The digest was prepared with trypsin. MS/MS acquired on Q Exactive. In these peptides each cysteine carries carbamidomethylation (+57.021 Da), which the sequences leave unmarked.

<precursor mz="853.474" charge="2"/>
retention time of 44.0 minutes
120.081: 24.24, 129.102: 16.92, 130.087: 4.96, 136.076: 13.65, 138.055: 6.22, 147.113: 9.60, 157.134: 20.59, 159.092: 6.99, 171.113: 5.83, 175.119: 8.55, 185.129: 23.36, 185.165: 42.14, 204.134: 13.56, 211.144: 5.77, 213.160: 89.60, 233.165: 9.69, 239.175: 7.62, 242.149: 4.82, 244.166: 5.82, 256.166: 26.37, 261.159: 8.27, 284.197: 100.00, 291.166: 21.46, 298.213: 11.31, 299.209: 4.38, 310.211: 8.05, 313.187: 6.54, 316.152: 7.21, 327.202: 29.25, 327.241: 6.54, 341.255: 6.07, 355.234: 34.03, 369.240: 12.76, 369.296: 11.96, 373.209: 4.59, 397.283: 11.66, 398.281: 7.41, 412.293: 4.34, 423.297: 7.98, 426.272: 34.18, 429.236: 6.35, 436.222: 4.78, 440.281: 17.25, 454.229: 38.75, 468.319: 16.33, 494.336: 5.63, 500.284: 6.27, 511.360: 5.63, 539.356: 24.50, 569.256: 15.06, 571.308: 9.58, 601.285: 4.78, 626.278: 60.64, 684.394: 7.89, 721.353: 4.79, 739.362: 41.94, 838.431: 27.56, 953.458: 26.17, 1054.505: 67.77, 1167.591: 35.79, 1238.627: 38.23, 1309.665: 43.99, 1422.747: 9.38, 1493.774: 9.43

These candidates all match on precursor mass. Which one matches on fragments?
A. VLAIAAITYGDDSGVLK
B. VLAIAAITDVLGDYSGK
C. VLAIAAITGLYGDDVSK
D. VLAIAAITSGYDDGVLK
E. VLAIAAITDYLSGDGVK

Candidate B, VLAIAAITDVLGDYSGK. Count of matched b and y ions: 13 for A, 20 for B, 13 for C, 13 for D and 14 for E.

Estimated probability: 99%
Interpreted peaks: 129.102 (y1-H2O) | 130.087 (y1-NH3) | 136.076 (imm. Y) | 147.113 (y1) | 157.134 (LA-CO internal) | 171.113 (LG internal) | 185.129 (LA internal) | 185.165 (a2) | 204.134 (y2) | 213.160 (b2) | 256.166 (AIA internal) | 284.197 (b3) | 291.166 (y3) | 298.213 (LAI internal) | 316.152 (TDV internal) | 327.202 (AIAA internal) | 397.283 (b4) | 429.236 (ITDV internal) | 436.222 (y4-H2O) | 454.229 (y4) | 468.319 (b5) | 511.360 (a6) | 539.356 (b6) | 569.256 (y5) | 626.278 (y6) | 721.353 (y7-H2O) | 739.362 (y7) | 838.431 (y8) | 953.458 (y9) | 1054.505 (y10) | 1167.591 (y11) | 1238.627 (y12) | 1309.665 (y13) | 1422.747 (y14) | 1493.774 (y15)